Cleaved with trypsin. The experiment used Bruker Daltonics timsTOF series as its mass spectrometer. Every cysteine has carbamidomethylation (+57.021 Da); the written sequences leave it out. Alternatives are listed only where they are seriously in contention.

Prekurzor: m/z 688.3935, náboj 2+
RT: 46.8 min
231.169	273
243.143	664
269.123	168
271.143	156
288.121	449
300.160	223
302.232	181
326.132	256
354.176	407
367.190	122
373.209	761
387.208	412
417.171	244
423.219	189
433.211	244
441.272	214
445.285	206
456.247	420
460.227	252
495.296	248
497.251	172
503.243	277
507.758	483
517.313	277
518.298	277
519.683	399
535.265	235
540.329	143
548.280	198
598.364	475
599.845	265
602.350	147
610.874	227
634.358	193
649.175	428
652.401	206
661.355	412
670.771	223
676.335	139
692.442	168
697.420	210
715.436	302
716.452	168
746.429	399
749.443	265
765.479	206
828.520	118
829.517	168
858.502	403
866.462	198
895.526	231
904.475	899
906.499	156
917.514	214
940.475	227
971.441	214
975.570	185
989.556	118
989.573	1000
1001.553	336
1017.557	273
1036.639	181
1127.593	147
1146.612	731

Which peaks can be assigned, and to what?
y2 = 231.169; y6 = 715.436; y7 = 828.520; y8 = 975.570; y10^2 = 602.350; b3 = 288.121; b5 = 548.280; b6 = 661.355; b8 = 904.475; b9 = 1017.557; y6-H2O = 697.420; b10-H2O = 1127.593

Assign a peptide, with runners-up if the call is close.
ATDLFLKDIQVL
Probability correct: 0.99

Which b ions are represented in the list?
b3, b5, b6, b8 and b9.

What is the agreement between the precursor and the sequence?
That is an error of -2.5 ppm, since the calculated m/z is 688.3952.

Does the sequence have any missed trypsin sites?
1 found, after K7.